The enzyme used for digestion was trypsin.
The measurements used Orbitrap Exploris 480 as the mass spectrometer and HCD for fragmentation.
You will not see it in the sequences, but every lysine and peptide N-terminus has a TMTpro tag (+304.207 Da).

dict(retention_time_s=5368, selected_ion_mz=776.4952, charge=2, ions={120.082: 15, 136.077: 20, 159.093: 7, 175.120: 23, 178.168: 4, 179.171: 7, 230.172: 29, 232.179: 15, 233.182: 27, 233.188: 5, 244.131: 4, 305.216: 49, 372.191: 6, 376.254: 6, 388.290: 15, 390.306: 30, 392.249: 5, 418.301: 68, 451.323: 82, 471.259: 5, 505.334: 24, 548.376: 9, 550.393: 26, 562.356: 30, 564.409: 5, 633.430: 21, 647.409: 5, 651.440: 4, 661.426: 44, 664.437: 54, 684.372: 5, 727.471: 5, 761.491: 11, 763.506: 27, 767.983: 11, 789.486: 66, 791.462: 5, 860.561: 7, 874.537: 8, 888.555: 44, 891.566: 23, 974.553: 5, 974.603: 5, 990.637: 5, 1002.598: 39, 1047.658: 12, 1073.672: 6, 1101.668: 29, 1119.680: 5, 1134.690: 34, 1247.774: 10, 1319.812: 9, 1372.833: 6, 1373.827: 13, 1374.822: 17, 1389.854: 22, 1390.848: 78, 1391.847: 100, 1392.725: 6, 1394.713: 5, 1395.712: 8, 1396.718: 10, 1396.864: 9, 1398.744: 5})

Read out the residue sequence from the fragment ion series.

The neutral mass calculated from the precursor m/z 776.4952 and charge 2+ is 1550.976 Da.

y ions: C-terminus first, starting mass water plus a proton (19.018):
y1 451.323: +432.305 = K(+304.21)
y2 550.393: +99.070 = V
y3 664.437: +114.044 = N
y4 763.506: +99.069 = V
y5 891.566: +128.060 = Q
y6 990.637: +99.071 = V
y7 1047.658: +57.021 = G
y8 1134.690: +87.032 = S
Final y -> MH+: 417.29 = L/I with the terminal +304.21

b series, reading in from the N-terminus, initial value a proton (1.007):
b1 418.301: +417.294 = L/I with the terminal +304.21
b2 505.334: +87.033 = S
b3 562.356: +57.022 = G
b4 661.426: +99.070 = V
b5 789.486: +128.060 = Q
b6 888.555: +99.069 = V
b7 1002.598: +114.043 = N
b8 1101.668: +99.070 = V
From the last b ion to the whole peptide (MH+, less water): 432.30 = K(+304.21)

We match the spectrum to ISGVQVNVK, calculated mass 1550.964 Da. Note that the steps do not separate L from I.

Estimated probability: 0.99
Fragment ions: y1 451.323, y2 550.393, y3 664.437, y4 763.506, y5 891.566, y6 990.637, y7 1047.658, y8 1134.690, b1 418.301, b2 505.334, b3 562.356, b4 661.426, b5 789.486, b6 888.555, b7 1002.598, b8 1101.668, y3-NH3 647.409, y5-NH3 874.537, a1 390.306, a4 633.430, a5 761.491, a6 860.561, a7 974.603, a8 1073.672, precursor-NH3^2+ 767.983, int(SGV) 244.131, int(SGVQ) 372.191, whole tag 305.216